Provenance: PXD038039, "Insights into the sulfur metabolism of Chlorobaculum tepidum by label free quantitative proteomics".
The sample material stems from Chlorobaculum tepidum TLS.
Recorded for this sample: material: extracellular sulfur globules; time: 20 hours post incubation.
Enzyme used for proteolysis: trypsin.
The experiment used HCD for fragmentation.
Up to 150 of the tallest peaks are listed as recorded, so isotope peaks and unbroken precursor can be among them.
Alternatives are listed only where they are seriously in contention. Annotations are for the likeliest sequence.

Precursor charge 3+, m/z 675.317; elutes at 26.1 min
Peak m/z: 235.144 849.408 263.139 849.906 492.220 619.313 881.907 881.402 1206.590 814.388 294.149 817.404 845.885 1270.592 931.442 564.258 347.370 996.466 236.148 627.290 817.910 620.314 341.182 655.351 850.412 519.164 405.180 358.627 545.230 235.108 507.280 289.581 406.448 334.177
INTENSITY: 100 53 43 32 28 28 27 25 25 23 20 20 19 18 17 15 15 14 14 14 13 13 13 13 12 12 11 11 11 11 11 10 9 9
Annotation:
- y2 +M(+15.99)K, 294.149
- y5 +PVE, 619.313
- y11, 1270.592
- y15(2+), 845.885
- y15(3+), 564.258
- y16(2+) +A, 881.402
- b2 +VY, 263.139
- b3 +A, 334.177
- y3-H2O, 405.180
- y11-CH4SO, 1206.590
- y11-NH3(2+), 627.290
- y16-CH4SO(2+), 849.408
- a2, 235.144
- int YA, 235.108
- a2 isotope, 236.148
- y5 isotope, 620.314
- y16-CH4SO(2+) isotope, 849.906
- y16-CH4SO(2+) 2nd isotope, 850.412
- y16(2+) isotope, 881.907
Rank 1: VYAGPEHPHAAQM(+15.99)PVEM(+15.99)K
Conf.: probable, 90%
PTMs: oxidation on M13 and oxidation on M17 | Chemical formula: C88H134N24O27S2 | Calculated monoisotopic mass: 2022.9292 Da | Bonds covered: 5 of 17 | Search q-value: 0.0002 | Organism: Chlorobaculum tepidum | Precursor neutral mass: 2022.929 Da | Order not fixed by the main ion series: V1-Y2, G4-H7, P8-M13, P14-E16, M17-K18